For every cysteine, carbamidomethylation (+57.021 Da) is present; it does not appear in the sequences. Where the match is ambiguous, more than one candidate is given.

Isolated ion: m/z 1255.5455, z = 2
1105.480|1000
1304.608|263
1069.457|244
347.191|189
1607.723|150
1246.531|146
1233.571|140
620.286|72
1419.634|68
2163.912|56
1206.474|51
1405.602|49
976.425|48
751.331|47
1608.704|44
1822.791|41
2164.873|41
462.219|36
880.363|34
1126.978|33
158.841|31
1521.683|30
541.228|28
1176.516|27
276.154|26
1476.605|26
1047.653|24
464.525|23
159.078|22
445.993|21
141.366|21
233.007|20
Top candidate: ASVDGEESQSTDAKPQEMSADAEK
Match confidence: 0.99
Competing matches: n/a
Modified residues: none
Chemical formula: C99H160N28O46S
Mass error: +0.1 ppm
Explained intensity: 91%
Bonds covered: 16 of 23
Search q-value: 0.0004
Source protein: CSD domain-containing protein (cey-2, P91306)
Protein positions: 162-185
Species: Caenorhabditis elegans
Peak identities: 276.154 (y2 +EK) | 347.191 (y3 +A) | 462.219 (y4 +D) | 620.286 (y6 +SA) | 751.331 (y7 +M) | 880.363 (y8 +E) | 1105.480 (y10 +PQ) | 1233.571 (y11 +K) | 1304.608 (y12 +A) | 1419.634 (y13 +D) | 1607.723 (y15 +ST) | 1822.791 (y17 +SQ) | 976.425 (y18++ +E) | 1069.457 (y20++ +GE) | 1126.978 (y21++ +D) | 1176.516 (y22++ +V) | 159.078 (b2 +AS) | 1206.474 (b12) | 1405.602 (b14 +AK) | 2163.912 (b21) | 541.228 (b6-H2O) | 1246.531 (p-H2O++)

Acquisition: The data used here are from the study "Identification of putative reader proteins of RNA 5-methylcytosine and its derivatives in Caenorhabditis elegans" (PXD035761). organism=Caenorhabditis elegans. Recorded for this sample: material: whole worm lysate, RNA bait pulldown; time: gravid adult; medium: NGM plates with E. coli HB101. Digestion: trypsin. MS used: Q Exactive. Where isotope peaks gave a fragment's charge, it was converted to its singly charged m/z.